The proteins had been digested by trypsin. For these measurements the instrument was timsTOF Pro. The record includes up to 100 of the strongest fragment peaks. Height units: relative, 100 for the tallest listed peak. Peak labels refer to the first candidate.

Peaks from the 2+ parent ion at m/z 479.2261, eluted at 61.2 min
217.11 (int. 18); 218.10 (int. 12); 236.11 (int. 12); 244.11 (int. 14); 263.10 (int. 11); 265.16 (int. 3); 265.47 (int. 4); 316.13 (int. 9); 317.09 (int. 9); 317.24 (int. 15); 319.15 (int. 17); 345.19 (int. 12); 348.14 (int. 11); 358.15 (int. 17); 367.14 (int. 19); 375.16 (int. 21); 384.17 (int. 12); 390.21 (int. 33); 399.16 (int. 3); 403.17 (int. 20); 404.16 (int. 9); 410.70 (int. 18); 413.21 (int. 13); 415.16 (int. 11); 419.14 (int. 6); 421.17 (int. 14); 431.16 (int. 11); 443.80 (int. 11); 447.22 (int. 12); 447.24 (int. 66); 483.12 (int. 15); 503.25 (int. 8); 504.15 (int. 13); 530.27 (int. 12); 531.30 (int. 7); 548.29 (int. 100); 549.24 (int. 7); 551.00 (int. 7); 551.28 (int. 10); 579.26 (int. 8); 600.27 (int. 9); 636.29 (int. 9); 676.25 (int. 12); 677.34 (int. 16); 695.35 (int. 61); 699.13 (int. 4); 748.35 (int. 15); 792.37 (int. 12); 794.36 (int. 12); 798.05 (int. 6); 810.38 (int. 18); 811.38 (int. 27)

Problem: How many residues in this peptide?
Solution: Residue count: 8.

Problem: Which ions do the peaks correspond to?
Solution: 263.10 b2 | 390.21 y3 | 421.17 internal DFTG | 447.24 y4 | 548.29 y5 | 677.34 y6-H2O | 695.35 y6 | 792.37 y7-H2O | 810.38 y7

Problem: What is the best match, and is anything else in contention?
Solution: FDFTGWGK [firm, 99%]

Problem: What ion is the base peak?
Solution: Identity of m/z 548.29: y5 - the last 5 residues (TGWGK), charge 1+.

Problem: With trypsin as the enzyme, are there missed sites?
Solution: There are none.

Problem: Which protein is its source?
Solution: Galactose-specific lectin nattectin-like (LOC118496539, A0A8D0DEG4, Sander lucioperca), residues 118 to 125 (shared; other genes: 1).